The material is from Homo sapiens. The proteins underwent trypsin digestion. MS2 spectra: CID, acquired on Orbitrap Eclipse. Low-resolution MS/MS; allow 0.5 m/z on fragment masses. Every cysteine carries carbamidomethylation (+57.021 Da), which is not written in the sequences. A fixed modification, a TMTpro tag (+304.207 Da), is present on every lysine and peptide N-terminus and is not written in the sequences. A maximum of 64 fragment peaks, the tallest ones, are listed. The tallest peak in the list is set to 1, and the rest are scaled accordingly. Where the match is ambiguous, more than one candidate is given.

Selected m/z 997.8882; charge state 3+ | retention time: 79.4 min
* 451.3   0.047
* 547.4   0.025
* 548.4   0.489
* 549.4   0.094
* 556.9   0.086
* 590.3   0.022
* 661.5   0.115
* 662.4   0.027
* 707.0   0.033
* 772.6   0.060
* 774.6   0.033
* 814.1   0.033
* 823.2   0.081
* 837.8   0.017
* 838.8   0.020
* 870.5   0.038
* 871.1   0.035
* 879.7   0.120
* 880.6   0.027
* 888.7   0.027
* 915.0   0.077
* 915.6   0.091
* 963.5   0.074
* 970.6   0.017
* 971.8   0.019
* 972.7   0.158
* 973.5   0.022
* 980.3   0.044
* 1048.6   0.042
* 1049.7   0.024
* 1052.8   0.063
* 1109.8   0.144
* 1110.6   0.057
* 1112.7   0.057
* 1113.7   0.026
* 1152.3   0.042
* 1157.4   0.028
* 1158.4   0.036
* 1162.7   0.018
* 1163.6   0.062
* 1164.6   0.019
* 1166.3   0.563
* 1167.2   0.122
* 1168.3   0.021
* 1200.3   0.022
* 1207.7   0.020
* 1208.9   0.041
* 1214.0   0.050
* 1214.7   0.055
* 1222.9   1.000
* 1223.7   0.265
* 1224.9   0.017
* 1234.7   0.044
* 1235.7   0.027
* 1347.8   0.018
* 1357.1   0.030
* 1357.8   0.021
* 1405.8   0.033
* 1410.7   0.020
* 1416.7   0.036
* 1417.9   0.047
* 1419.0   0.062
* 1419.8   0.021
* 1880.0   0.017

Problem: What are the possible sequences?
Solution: KFLDGNEMTLADCNLLPK (firm)

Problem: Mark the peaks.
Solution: 451.3 -> y1, 548.4 -> y2, 549.4 -> y2 13C, 556.9 -> b4++, 661.5 -> y3, 662.4 -> y3 13C, 707.0 -> b7++, 772.6 -> b8++, 774.6 -> y4, 814.1 -> b9-H2O++, 823.2 -> b9++, 879.7 -> b10++, 888.7 -> y5, 915.0 -> b11++, 963.5 -> b12-H2O++, 972.7 -> b12++, 1048.6 -> y6, 1049.7 -> y6 13C, 1052.8 -> b13++, 1109.8 -> b14++, 1112.7 -> b4, 1113.7 -> b4 13C, 1163.6 -> y7, 1164.6 -> y7 13C, 1166.3 -> b15++, 1222.9 -> b16++, 1234.7 -> y8, 1235.7 -> y8 13C, 1347.8 -> y9, 1880.0 -> y14